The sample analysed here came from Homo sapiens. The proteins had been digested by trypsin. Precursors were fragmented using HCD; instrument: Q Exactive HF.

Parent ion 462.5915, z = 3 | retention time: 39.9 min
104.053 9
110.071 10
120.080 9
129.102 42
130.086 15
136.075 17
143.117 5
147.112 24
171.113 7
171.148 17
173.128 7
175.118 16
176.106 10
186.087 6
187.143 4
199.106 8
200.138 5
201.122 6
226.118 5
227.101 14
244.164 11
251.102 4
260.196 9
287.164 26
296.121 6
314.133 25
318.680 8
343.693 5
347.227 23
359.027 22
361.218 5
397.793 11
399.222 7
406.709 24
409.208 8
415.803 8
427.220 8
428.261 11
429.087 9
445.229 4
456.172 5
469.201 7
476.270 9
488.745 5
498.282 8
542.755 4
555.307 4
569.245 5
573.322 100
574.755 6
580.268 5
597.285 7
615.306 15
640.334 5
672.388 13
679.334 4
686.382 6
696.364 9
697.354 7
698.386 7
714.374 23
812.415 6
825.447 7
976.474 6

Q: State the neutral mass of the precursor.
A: 1384.753 Da, from (m/z − 1.00728) × 3.

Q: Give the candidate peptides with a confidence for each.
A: VKDQGSVVPESLK
Chance of being right: 99%

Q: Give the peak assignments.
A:
* 573.322 = y5+
* 129.102 = y1-H2O+
* 287.164 = y5++
* 314.133 = int. PES
* 147.112 = y1+
* 347.227 = y3+
* 714.374 = b7+
* 615.306 = b6+
* 130.086 = y1-NH3+
* 672.388 = y6+
* 476.270 = y4+
* 696.364 = b7-H2O+
* 260.196 = y2+
* 427.220 = int. PESL
* 697.354 = b7-NH3+
* 296.121 = int. PES-H2O
* 686.382 = a7+
* 555.307 = y5-H2O+

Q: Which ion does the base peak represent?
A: The m/z 573.322 peak is y5+, meaning the last 5 residues (PESLK), charge 1+.

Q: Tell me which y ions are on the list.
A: y1, y2, y3, y4, y5 and y6.

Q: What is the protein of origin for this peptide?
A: Microtubule-associated protein 6 (MAP6, Q96JE9), residues 548 to 560.

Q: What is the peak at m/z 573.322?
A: That peak, m/z 573.322, is y5+: the last 5 residues (PESLK), charge 1+.